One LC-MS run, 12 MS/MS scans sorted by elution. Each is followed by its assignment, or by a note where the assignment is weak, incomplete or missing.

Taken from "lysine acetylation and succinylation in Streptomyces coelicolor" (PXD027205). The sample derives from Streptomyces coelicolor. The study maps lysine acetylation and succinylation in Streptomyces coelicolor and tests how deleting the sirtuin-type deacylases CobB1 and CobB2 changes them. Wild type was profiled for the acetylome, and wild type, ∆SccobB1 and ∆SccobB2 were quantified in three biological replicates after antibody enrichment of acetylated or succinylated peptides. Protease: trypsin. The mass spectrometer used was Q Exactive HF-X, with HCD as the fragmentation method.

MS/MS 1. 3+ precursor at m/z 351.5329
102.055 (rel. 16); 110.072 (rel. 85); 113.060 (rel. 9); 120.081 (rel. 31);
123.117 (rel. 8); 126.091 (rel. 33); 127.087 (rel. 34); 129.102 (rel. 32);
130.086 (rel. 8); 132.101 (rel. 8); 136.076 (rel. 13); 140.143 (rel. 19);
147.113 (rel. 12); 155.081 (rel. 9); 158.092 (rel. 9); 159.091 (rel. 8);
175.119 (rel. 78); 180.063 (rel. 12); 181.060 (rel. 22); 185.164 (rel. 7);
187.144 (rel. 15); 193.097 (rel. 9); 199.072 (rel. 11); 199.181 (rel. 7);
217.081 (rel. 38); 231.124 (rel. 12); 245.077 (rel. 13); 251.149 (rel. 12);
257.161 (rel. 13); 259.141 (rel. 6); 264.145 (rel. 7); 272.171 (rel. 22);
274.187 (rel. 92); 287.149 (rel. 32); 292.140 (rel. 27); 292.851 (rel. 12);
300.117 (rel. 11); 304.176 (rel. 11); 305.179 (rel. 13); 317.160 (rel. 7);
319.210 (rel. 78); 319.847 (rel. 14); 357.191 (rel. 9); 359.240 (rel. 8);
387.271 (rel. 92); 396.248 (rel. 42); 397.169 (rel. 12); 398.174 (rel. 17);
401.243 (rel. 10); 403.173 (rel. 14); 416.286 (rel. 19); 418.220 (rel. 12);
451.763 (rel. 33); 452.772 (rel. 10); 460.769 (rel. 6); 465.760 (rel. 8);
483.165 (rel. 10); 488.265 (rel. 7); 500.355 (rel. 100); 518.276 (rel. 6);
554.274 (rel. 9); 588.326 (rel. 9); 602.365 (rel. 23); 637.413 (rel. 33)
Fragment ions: y1 +R (175.12), y2 +V (274.19), y3 +L (387.27), y4 +L (500.36), y5 +H (637.41), y5++ (319.21), b2 +DE (245.08), y1-NH3 (158.09), y2-NH3 (257.16), b3-H2O (397.17), a2 (217.08), HL internal (251.15), imm(E) (102.06), imm(H) (110.07), imm(K(ac)-NH3) (126.09)
Leading candidate: DEK(+42.01)HLLVR at M+1
Posterior probability: 90%
Lower-ranked matches: none found

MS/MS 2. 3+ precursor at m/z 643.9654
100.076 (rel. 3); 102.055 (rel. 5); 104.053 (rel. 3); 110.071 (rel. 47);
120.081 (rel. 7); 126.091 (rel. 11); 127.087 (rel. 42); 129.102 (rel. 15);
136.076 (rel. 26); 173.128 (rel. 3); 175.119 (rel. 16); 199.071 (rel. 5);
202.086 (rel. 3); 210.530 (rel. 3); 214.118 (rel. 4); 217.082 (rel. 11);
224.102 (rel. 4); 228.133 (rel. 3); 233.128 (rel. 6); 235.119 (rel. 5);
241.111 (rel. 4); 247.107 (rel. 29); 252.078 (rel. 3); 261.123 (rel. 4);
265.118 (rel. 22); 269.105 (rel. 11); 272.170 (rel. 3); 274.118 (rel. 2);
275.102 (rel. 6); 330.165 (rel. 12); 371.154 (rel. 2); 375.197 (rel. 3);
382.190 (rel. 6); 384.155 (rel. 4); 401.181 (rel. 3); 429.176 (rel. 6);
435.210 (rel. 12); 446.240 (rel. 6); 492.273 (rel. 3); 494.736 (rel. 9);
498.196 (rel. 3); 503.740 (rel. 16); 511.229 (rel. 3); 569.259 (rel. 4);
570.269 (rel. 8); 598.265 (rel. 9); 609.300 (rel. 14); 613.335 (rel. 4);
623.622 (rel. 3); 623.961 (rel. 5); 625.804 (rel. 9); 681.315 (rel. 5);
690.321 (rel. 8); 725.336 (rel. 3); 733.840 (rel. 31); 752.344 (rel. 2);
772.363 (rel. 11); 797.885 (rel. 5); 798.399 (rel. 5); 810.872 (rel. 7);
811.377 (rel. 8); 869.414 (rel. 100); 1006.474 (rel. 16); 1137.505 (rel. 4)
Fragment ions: y1 +R (175.12), y3 +AE (375.20), y4 +A (446.24), y5 +Y (609.30), y6 +Y (772.36), y7 +P (869.41), y7++ (435.21), y8 +H (1006.47), y8++ (503.74), y9 +M (1137.51), y9++ (569.26), y10++ +L (625.80), y11++ +E (690.32), y12++ +S (733.84), y8-H2O++ (494.74), y11-H2O++ (681.32), y12-NH3++ (725.34), b2-H2O (275.10), b9-H2O++ (570.27), a1 (102.06), a2 (265.12), SE-H2O internal (199.07), SE internal (217.08), PY-CO internal (233.13), HP internal (235.12), MH-CO internal (241.11), PY internal (261.12), MH internal (269.11), SEL internal (330.17), LMH internal (382.19), ELMH internal (511.23), imm(M) (104.05), imm(H) (110.07), imm(K(ac)-NH3) (126.09), imm(Y) (136.08)
Leading candidate: EYK(+42.01)SELMHPYYAAER at M+1
Posterior probability: 99%
Lower-ranked matches: none found

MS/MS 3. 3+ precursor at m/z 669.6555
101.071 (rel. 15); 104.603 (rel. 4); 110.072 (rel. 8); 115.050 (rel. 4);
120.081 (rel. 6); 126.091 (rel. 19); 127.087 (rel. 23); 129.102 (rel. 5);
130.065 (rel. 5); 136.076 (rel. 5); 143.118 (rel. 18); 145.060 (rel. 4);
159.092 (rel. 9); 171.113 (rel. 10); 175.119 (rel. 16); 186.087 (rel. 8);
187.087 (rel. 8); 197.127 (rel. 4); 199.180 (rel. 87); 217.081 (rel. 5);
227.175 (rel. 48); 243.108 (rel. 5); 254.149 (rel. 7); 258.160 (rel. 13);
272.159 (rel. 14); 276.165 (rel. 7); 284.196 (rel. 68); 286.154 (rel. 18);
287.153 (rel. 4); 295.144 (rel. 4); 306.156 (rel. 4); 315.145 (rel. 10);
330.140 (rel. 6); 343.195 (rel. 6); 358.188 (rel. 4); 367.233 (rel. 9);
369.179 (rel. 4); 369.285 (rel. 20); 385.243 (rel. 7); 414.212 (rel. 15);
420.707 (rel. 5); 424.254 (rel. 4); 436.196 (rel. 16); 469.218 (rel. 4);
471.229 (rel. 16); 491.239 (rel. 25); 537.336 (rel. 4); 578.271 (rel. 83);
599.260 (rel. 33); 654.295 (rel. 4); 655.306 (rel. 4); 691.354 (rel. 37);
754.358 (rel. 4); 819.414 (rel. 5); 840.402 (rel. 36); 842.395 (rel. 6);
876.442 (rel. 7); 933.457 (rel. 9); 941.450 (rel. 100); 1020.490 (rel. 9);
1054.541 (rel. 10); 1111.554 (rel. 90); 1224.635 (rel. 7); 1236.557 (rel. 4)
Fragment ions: y1 +R (175.12), y2 +M (306.16), y4 +GQ (491.24), y5 +S (578.27), y6 +I (691.35), y7 +Q (819.41), y8 +G (876.44), y9 +G (933.46), y10 +S (1020.49), y12 +SE (1236.56), b2 +VW (286.15), b3 +Q (414.21), b6-NH3 (840.40), b6-NH3++ (420.71), b15-NH3++ (842.40), a2 (258.16), GGQ internal (243.11), SGGQ internal (330.14), imm(Q) (101.07), imm(K(ac)-NH3) (126.09), imm(K(ac)) (143.12), imm(W) (159.09)
Leading candidate: VWQWK(+42.01)SESGGQISGQMR at M+1
Posterior probability: 99%
Lower-ranked matches: none found

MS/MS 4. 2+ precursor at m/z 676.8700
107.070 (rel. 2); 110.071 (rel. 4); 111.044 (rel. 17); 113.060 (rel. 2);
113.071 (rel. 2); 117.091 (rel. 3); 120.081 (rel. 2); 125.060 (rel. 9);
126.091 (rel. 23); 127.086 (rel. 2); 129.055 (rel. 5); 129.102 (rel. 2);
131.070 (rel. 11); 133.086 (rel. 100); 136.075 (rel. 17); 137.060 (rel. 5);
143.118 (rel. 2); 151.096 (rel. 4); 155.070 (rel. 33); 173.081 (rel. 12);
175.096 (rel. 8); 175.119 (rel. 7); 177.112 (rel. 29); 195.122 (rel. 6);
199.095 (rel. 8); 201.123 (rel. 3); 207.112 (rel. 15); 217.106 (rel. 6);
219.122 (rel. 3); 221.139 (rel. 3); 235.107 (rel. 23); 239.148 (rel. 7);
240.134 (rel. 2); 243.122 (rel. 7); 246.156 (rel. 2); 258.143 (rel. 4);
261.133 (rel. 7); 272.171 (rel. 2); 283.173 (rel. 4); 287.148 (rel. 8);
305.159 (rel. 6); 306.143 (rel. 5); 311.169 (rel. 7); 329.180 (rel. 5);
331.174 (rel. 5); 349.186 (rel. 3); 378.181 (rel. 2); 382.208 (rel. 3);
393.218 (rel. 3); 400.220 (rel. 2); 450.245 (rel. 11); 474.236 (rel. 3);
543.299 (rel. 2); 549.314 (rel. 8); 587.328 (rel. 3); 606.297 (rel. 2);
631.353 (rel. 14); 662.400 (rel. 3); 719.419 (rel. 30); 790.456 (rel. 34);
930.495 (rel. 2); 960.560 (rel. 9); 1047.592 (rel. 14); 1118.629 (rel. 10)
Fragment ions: y1 +R (175.12), y2 +A (246.16), y4 +GF (450.25), y5 +V (549.31), y6 +L (662.40), y7 +G (719.42), y8 +A (790.46), y9 +K(+42.01) (960.56), y10 +S (1047.59), y11 +A (1118.63), b2 +YA (235.11), b3 +A (306.14), a2 (207.11), ASK(+42.01)-H2O internal (311.17), ASK(+42.01) internal (329.18), AASK(+42.01) internal (400.22), imm(F) (120.08), imm(K(ac)-NH3) (126.09), imm(Y) (136.08), imm(K(ac)) (143.12)
Leading candidate: YAASK(+42.01)AGLVGFAR
Posterior probability: 99%
Lower-ranked matches: none found

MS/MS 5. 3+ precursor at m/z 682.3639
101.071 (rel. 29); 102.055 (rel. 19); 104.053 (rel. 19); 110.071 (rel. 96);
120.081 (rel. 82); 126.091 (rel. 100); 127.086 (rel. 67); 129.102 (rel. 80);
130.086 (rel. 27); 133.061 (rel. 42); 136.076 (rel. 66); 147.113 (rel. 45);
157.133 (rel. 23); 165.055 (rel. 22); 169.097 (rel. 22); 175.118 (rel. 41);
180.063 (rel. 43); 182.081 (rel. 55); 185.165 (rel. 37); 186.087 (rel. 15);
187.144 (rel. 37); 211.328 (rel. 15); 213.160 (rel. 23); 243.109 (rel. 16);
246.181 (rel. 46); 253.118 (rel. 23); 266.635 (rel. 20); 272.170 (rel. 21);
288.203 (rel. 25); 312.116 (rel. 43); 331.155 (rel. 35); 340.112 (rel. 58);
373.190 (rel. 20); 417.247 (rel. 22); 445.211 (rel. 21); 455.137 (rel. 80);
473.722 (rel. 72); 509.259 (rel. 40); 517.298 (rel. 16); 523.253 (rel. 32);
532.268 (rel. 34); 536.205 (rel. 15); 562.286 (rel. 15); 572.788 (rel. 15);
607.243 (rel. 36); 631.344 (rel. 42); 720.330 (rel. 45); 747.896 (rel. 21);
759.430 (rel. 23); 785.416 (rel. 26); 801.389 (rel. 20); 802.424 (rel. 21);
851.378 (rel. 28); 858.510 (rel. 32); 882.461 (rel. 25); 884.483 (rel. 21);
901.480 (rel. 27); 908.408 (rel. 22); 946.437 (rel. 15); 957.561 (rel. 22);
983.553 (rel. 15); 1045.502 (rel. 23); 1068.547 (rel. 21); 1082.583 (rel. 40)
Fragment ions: y1 +R (175.12), y2 +I (288.20), y3 +E (417.25), y5 +VD (631.34), b5 (532.27), b5++ (266.64), b6++ +E (331.16), b8++ +ID (445.21), b9 +G (946.44), b9++ (473.72), b10 +V (1045.50), b10++ (523.25), b11++ +V (572.79), y16-H2O++ (901.48), b14-H2O++ (747.90), imm(E) (102.06), imm(H) (110.07), imm(K(ac)-NH3) (126.09)
Leading candidate: HSVAHEIDGVVVK(+42.01)VDEIR at M+1
Posterior probability: 99%
Lower-ranked matches: none found

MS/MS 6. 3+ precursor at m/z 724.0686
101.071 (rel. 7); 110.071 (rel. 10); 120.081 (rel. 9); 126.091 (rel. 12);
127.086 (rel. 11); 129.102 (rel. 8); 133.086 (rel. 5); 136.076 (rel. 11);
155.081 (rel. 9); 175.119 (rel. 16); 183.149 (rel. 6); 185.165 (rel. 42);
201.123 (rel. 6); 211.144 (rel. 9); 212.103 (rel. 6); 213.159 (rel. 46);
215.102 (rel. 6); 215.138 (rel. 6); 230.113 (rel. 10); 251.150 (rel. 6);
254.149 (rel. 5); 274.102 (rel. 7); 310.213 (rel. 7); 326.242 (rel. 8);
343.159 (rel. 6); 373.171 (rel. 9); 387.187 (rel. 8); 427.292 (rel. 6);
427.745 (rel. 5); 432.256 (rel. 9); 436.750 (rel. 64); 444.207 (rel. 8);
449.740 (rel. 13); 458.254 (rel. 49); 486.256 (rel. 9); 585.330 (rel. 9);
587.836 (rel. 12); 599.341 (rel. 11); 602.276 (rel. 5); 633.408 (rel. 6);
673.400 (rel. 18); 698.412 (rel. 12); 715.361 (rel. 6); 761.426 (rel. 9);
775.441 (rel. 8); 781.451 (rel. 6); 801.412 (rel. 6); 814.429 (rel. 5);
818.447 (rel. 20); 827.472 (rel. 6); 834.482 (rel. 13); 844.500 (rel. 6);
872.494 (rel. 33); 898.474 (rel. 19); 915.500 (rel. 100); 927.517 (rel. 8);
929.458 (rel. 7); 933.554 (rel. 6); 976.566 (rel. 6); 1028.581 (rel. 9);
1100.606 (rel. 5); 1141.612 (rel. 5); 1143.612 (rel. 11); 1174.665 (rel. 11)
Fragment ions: y1 +R (175.12), y4 +SGL (432.26), b2 +IV (213.16), b3 +I (326.24), b4 +T (427.29), b6 +GD (599.34), b7 +V (698.41), b9 +TQ (927.52), b11 +VD (1141.61), y5-NH3 (585.33), b8-H2O (781.45), a2 (185.17), PGG internal (212.10), TGD internal (274.10), QVD internal (343.16), TGDV internal (373.17), ITGD internal (387.19), DVTQ internal (444.21), imm(Q) (101.07), imm(K(ac)-NH3) (126.09)
Leading candidate: IVITGDVTQVDLPGGTK(+42.01)SGLR at M+2
Posterior probability: 80%
Lower-ranked matches: none found

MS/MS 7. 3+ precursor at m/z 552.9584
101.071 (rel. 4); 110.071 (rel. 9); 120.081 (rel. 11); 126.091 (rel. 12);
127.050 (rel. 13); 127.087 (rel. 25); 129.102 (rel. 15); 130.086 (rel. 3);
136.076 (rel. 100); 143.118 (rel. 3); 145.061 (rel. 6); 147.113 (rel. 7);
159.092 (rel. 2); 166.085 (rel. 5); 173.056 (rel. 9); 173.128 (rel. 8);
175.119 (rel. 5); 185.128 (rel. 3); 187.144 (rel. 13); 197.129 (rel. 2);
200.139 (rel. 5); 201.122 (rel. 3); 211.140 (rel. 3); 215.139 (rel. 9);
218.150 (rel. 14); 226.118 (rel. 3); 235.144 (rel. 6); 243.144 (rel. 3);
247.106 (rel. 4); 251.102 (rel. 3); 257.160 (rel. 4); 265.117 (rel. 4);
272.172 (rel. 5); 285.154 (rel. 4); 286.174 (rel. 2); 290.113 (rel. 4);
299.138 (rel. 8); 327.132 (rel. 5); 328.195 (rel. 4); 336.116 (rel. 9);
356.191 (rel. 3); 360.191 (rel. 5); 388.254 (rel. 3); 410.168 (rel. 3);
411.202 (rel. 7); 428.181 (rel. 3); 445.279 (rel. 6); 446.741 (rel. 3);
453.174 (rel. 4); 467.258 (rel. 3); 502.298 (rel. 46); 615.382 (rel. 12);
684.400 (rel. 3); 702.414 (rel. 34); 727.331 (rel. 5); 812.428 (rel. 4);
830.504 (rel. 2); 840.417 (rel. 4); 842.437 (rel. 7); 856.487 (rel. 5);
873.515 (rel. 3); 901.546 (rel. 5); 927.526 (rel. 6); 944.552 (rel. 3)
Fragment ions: y1 +K (147.11), y2 +A (218.15), y4 +GI (388.25), y5 +G (445.28), y6 +G (502.30), y7 +L (615.38), y8 +S (702.41), b2 +GD (173.06), b3 +Y (336.12), y1-H2O (129.10), y1-NH3 (130.09), y2-H2O (200.14), y2-NH3 (201.12), y8-H2O (684.40), a2 (145.06), LA internal (185.13), TL-CO internal (187.14), TL-H2O internal (197.13), TL internal (215.14), YT-H2O internal (247.11), YT internal (265.12), LGGG internal (285.15), TLA internal (286.17), YY-CO internal (299.14), YY internal (327.13), YYT-H2O internal (410.17), YYT internal (428.18), imm(K(ac)-NH3) (126.09), imm(Y) (136.08), imm(K(ac)) (143.12)
Leading candidate: GDYYTLAK(+42.01)SLGGGIAK at M+1
Posterior probability: 99%
Lower-ranked matches: none found

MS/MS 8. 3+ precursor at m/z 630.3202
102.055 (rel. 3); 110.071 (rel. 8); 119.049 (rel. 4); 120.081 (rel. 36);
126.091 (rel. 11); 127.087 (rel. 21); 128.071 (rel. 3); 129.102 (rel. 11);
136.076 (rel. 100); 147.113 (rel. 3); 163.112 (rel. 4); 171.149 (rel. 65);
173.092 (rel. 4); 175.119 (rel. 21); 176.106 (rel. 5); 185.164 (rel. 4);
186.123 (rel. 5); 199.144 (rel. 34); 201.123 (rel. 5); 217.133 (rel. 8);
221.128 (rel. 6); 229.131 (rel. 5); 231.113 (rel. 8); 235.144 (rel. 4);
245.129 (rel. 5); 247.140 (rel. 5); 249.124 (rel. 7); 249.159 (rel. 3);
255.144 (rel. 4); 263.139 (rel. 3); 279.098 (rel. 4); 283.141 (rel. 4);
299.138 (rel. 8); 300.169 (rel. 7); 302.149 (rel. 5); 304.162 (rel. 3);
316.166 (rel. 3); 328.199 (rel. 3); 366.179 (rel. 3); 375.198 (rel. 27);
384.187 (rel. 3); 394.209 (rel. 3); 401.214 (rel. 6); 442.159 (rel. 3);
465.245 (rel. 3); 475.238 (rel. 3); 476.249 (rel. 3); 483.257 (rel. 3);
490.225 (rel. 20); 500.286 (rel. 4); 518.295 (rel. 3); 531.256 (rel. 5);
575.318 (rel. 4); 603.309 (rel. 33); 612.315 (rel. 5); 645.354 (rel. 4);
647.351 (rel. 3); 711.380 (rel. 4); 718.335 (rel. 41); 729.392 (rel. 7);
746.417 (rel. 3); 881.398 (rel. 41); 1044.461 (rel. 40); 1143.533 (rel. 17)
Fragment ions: y1 +R (175.12), y2 +E (304.16), y3 +A (375.20), y4 +D (490.23), y5 +L (603.31), y6 +D (718.34), y7 +Y (881.40), y8 +Y (1044.46), y9 +V (1143.53), b2 +VV (199.14), b5 +FTA (518.30), b6 +G (575.32), b3-H2O (328.20), b5-H2O (500.29), a2 (171.15), TA internal (173.09), FT-CO internal (221.13), FT-H2O internal (231.11), VY-CO internal (235.14), FT internal (249.12), VY internal (263.14), YD internal (279.10), YYD internal (442.16), imm(E) (102.06), imm(F) (120.08), imm(K(ac)-NH3) (126.09), imm(Y) (136.08)
Leading candidate: VVFTAGK(+42.01)VYYDLDAER at M+1
Posterior probability: 99%
Lower-ranked matches: none found

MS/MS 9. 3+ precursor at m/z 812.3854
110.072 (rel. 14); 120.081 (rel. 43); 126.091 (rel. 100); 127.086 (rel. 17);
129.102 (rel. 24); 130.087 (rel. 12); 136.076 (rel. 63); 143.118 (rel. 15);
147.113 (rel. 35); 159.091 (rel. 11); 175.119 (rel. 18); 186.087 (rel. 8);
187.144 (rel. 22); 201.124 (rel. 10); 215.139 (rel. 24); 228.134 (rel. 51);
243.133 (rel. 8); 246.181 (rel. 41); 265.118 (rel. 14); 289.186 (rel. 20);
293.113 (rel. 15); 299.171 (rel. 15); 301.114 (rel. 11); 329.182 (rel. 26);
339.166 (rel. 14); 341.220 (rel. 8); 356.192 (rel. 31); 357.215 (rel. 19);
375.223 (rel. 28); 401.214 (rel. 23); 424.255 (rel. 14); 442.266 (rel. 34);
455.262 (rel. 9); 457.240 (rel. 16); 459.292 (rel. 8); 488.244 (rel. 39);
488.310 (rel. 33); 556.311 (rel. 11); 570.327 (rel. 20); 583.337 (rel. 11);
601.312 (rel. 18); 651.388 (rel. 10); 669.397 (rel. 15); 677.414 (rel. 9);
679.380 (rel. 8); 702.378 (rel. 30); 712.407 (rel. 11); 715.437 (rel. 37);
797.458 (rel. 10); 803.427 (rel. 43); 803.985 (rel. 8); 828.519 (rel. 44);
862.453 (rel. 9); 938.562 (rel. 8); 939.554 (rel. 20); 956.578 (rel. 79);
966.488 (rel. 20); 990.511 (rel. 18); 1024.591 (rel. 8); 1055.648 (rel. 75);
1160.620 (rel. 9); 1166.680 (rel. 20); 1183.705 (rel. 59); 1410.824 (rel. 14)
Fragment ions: y1 +R (175.12), y3 +PE (401.21), y4 +S (488.24), y6 +TL (702.38), y7 +T (803.43), y8 +Y (966.49), b2 +YE (293.11), a2 (265.12), AGG internal (186.09), VAG internal (228.13), AGGD internal (301.11), K(+42.01)VA internal (341.22), imm(F) (120.08), imm(K(ac)-NH3) (126.09), imm(Y) (136.08), imm(K(ac)) (143.12)
Leading candidate: YETEIDK(+42.01)VAGGDFYTTLSPER at M+2
Posterior probability: 90%
Lower-ranked matches: none found

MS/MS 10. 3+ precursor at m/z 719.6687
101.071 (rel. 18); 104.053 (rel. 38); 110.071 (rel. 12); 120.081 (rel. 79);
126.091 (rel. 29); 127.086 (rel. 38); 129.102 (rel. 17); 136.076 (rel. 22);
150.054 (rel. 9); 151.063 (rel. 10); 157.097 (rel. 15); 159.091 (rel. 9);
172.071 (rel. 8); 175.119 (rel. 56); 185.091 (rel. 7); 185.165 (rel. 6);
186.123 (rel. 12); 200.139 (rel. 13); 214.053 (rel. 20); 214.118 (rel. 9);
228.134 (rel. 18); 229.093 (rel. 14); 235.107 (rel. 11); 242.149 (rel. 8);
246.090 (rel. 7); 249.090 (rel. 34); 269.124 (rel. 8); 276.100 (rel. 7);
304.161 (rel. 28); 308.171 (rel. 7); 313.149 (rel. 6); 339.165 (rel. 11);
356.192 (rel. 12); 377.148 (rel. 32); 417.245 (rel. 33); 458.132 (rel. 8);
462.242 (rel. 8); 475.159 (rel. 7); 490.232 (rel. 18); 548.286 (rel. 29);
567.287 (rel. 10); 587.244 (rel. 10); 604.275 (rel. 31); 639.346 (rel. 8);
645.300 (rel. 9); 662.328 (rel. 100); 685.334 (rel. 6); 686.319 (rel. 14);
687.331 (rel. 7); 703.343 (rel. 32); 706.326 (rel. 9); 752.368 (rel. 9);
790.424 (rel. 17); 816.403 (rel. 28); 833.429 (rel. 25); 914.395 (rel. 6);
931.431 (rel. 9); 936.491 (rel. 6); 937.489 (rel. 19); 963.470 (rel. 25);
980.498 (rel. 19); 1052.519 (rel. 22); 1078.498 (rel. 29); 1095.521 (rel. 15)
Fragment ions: y1 +R (175.12), y2 +E (304.16), y3 +L (417.25), y4 +M (548.29), y5 +N (662.33), y6 +K(+43.01) (833.43), y7 +F (980.50), y8 +D (1095.52), b2 +TM(+15.99) (249.09), b3 +Q (377.15), b4 +L (490.23), b5 +N (604.28), b6 +V (703.34), b9 +GGN (931.43), y5-NH3 (645.30), y6-NH3 (816.40), y7-NH3 (963.47), y8-NH3 (1078.50), b2-CH4SO (185.09), b3-CH4SO (313.15), b5-NH3 (587.24), b6-CH4SO (639.35), b6-H2O (685.33), b6-NH3 (686.32), b9-NH3 (914.40), VG-CO internal (129.10), VG internal (157.10), GN internal (172.07), NV-CO internal (186.12), LN-CO internal (200.14), NV internal (214.12), LN internal (228.13), GGN internal (229.09), QL internal (242.15), NM internal (246.09), M(+15.99)Q internal (276.10), QLN internal (356.19), imm(Q) (101.07), imm(M) (104.05), imm(F) (120.08)
Leading candidate: TM(+15.99)QLNVGGNMDFK(+43.01)NMLER
Posterior probability: 90%
Lower-ranked matches: none found

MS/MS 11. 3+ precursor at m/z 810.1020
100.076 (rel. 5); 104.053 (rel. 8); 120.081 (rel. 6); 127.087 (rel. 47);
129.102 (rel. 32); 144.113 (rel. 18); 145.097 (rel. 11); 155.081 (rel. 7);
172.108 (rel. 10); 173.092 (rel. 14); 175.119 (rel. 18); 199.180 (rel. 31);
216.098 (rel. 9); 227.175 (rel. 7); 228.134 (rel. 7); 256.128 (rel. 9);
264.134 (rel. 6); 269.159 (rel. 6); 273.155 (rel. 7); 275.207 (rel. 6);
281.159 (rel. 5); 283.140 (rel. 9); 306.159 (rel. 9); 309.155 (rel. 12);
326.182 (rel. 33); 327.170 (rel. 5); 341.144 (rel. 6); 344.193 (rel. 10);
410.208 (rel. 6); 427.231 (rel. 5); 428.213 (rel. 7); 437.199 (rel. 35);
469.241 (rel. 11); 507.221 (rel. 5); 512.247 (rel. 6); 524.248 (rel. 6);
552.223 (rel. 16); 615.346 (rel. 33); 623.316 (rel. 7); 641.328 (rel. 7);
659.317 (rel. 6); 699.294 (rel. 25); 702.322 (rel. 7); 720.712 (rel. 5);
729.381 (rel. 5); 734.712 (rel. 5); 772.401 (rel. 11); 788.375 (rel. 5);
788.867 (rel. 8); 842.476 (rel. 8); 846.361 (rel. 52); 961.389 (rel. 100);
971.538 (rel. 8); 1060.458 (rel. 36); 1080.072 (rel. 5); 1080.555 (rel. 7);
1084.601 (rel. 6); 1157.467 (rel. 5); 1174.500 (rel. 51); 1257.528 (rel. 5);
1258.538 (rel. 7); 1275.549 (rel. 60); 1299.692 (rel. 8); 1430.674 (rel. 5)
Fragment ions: y2 +KK (275.21), y5 +PQD (615.35), y7 +NL (842.48), y9 +LE (1084.60), y12 +GSA (1299.69), b2 +LI (227.18), y1-H2O (129.10), a2 (199.18), imm(M) (104.05), imm(F) (120.08)
Leading candidate: LIPK(+42.01)NEFLMGSALENLPQDKK at M+1
Posterior probability: 65%
Lower-ranked matches: LIPK(+42.01)N(+0.98)EFLMGSALENLPQDKK (confidence 15%)
A deamidated peptide is hard to tell from a heavier isotope of the unmodified one.

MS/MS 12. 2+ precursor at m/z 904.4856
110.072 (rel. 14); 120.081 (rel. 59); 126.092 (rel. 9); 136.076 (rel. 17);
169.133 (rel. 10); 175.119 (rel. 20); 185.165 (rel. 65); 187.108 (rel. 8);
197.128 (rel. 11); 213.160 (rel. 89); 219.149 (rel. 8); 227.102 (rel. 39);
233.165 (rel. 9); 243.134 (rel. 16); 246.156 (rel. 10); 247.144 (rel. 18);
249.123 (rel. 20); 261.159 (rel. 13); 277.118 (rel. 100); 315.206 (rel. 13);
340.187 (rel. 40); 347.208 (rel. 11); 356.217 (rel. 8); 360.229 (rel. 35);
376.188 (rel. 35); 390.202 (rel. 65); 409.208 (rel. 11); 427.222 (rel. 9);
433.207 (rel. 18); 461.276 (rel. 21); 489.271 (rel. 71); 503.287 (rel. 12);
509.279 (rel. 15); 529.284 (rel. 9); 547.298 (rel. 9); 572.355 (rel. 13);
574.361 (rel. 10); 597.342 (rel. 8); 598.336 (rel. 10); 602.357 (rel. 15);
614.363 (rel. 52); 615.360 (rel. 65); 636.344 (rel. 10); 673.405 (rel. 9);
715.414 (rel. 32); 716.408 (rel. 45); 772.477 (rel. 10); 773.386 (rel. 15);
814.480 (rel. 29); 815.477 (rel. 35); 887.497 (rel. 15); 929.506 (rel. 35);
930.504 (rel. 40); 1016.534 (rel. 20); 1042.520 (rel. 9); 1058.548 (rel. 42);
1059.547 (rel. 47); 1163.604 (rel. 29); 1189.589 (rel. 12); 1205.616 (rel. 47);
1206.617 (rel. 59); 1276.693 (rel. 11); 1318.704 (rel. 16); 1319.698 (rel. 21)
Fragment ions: y1 +R (175.12), y2 +A (246.16), y3 +T (347.21), y5 +PK(+42.01) (614.36), y6 +T (715.41), y7 +V (814.48), y8 +D (929.51), y9 +E (1058.55), y10 +F (1205.62), y11 +L (1318.70), b2 +IV (213.16), b3 +F (360.23), b4 +E (489.27), b5 +L (602.36), y5-NH3 (597.34), a2 (185.17), a4 (461.28), a5 (574.36), VFE internal (376.19), FEL internal (390.20), imm(F) (120.08), imm(K(ac)-NH3) (126.09), y7 isotope (815.48), y8 isotope (930.50), y9 isotope (1059.55), y10 isotope (1206.62), y11 isotope (1319.70)
Leading candidate: IVFELFEDVTPK(+42.01)TAR at M+1
Posterior probability: 99%
Lower-ranked matches: none found